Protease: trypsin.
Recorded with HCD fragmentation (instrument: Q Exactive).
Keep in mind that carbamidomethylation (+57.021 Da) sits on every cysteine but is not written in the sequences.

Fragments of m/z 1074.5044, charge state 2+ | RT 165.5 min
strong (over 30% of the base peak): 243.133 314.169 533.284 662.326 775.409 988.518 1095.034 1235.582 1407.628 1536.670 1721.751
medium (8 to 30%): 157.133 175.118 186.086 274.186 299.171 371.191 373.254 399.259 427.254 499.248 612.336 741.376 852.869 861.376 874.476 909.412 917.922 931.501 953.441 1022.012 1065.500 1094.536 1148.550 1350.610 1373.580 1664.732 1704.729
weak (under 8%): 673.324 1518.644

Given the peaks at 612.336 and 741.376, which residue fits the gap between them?
Subtraction gives 129.040, which matches the residue mass of glutamate (E) (129.043).

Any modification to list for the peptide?
No modification to report.

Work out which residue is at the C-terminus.
R (arginine).

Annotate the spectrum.
175.118 -> y(1), 274.186 -> y(2), 373.254 -> y(3), 533.284 -> y(4), 662.326 -> y(5), 775.409 -> y(6), 874.476 -> y(7), 931.501 -> y(8), 988.518 -> y(9), 1148.550 -> y(10), 1235.582 -> y(11), 1350.610 -> y(12), 1407.628 -> y(13), 1536.670 -> y(14), 1664.732 -> y(15), 1721.751 -> y(16), 861.376 -> y(16)²⁺, 917.922 -> y(17)²⁺, 953.441 -> y(18)²⁺, 243.133 -> b(2), 314.169 -> b(3), 427.254 -> b(4), 612.336 -> b(6), 741.376 -> b(7), 1704.729 -> y(16)-NH3, 852.869 -> y(16)-NH3²⁺, 909.412 -> y(17)-NH3²⁺, 399.259 -> a(4), 1065.500 -> precursor-H2O²⁺, 186.086 -> internal-GQ, 299.171 -> internal-IGQ, 371.191 -> internal-EAIG

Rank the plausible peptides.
{"IEAIGQEGDSCGGVIECVVR": "99%"}

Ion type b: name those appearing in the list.
b2, b3, b4, b6 and b7.